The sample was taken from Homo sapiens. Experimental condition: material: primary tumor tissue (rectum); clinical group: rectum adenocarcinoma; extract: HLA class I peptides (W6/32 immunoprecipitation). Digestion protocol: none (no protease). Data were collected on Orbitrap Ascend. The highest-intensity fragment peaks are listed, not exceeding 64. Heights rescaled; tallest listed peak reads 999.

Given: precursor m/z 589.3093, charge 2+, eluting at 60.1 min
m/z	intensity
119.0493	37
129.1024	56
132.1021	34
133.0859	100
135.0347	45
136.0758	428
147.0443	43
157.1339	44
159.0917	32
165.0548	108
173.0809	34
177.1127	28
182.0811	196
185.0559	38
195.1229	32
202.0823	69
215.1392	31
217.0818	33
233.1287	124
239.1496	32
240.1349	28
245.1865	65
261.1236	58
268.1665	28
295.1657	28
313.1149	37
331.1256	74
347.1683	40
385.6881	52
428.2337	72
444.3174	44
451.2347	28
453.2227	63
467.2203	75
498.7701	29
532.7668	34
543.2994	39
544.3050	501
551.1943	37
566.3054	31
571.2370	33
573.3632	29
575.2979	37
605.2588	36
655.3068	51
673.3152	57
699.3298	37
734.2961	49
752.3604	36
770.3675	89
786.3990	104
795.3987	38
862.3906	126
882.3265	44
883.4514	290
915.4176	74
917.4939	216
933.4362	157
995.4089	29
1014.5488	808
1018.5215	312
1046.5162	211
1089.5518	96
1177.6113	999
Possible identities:
1. YPSEQEKALL: 0.99
Mods: none
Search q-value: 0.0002
Labelled peaks:
| m/z | ion |
|---|---|
| 132.10 | y1 |
| 136.08 | imm Y |
| 233.13 | a2 |
| 245.19 | y2 |
| 261.12 | b2 |
| 444.32 | y4 |
| 467.22 | b8++ |
| 498.77 | y9-H2O++ |
| 571.24 | int. PSEQE |
| 573.36 | y5 |
| 605.26 | b5 |
| 699.33 | int. PSEQEK |
| 734.30 | b6 |
| 862.39 | b7 |
| 915.42 | b8-H2O |
| 917.49 | y8 |
| 933.44 | b8 |
| 1014.55 | y9 |
| 1018.52 | a9 |
| 1046.52 | b9 |
| 1177.61 | p |